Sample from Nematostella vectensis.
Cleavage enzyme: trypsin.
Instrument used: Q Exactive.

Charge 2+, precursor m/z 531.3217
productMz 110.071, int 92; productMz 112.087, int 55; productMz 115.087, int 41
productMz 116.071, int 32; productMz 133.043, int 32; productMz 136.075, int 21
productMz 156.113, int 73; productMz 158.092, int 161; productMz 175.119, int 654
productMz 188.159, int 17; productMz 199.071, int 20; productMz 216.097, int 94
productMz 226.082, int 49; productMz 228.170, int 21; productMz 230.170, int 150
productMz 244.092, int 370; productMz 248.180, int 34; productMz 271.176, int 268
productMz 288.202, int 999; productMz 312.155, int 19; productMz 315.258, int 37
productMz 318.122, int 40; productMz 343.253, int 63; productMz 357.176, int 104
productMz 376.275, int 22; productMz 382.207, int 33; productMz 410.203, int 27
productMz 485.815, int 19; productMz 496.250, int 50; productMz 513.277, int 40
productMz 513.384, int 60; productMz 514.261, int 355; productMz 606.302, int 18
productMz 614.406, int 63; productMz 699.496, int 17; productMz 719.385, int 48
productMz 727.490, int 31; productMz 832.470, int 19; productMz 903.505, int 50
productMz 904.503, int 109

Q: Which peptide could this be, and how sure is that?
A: [+229.1629]-ILTGIC[+57.0215]R
Confidence: 99%

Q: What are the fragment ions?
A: [(112.087, "immonium R-NH3"), (133.043, "immonium C(cam)"), (158.092, "y1-NH3+"), (175.119, "y1+"), (230.170, "tag ion"), (315.258, "a1+"), (318.122, "y2-NH3+"), (343.253, "b1+"), (606.302, "y5+"), (614.406, "b4+"), (699.496, "a5+"), (719.385, "y6+"), (727.490, "b5+")]

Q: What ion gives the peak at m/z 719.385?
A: m/z 719.385 is assigned as y6+, that is, the last 6 residues (LTGICR), charge 1+.

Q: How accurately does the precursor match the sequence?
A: The expected m/z is 531.3206, making the error +2.1 ppm.